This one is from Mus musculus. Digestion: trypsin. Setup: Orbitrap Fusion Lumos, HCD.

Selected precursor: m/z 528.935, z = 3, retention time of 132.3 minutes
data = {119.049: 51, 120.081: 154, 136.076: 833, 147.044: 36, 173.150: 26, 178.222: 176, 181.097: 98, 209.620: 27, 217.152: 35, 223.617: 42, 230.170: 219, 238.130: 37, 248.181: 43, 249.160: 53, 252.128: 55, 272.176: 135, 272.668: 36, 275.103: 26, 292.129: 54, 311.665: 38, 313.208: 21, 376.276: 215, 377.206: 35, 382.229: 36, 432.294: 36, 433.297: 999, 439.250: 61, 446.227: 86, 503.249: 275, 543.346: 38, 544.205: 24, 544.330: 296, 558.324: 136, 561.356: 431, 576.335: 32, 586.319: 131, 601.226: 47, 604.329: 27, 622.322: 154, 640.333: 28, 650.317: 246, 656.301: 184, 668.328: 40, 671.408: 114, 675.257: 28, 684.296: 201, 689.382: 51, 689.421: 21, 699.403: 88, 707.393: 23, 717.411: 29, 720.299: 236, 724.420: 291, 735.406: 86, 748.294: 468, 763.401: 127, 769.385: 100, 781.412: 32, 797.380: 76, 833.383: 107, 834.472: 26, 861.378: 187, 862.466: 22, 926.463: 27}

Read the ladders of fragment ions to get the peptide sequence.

The precursor is at m/z 528.935, its charge is 3+, and its neutral mass is 1583.783 Da.

y series | from C-terminus | start H2O + H+ (19.018):
y1 376.276: +357.258 = K(+229.16)
y2 433.297: +57.021 = G
y3 561.356: +128.059 = Q
y4 724.420: +163.064 = Y
From the last y ion to the whole peptide (MH+): 860.37 = a stretch of undetermined residues

Reading the b ions from the N-terminus, with a proton (1.007) as the start:
b1 377.206: +376.199 = M(+15.99) with the terminal +229.16
b2 544.205: +166.999 = S(+79.97)
b3 601.226: +57.021 = G
b4 748.294: +147.068 = F
b5 861.378: +113.084 = L/I

The matched peptide reads [+229.1629]-M[+15.9949]S[+79.9663]GFIYQGK[+229.1629] and has a calculated mass of 1583.782 Da. These steps cannot tell L from I.

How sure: 99%
Assigned peaks: 376.276 is y(1) | 433.297 is y(2) | 217.152 is y(2)^2+ | 561.356 is y(3) | 724.420 is y(4) | 377.206 is b(1) | 544.205 is b(2) | 601.226 is b(3) | 748.294 is b(4) | 861.378 is b(5) | 543.346 is y(3)-18 | 544.330 is y(3)-17 | 272.668 is y(3)-17^2+ | 707.393 is y(4)-17 | 446.227 is b(2)-98 | 503.249 is b(3)-98 | 650.317 is b(4)-98 | 684.296 is b(4)-64 | 763.401 is b(5)-98 | 797.380 is b(5)-64 | 926.463 is b(6)-98 | 720.299 is a(4) | 833.383 is a(5) | 292.129 is internal YQ | 120.081 is F immonium | 136.076 is Y immonium | 230.170 is intact tag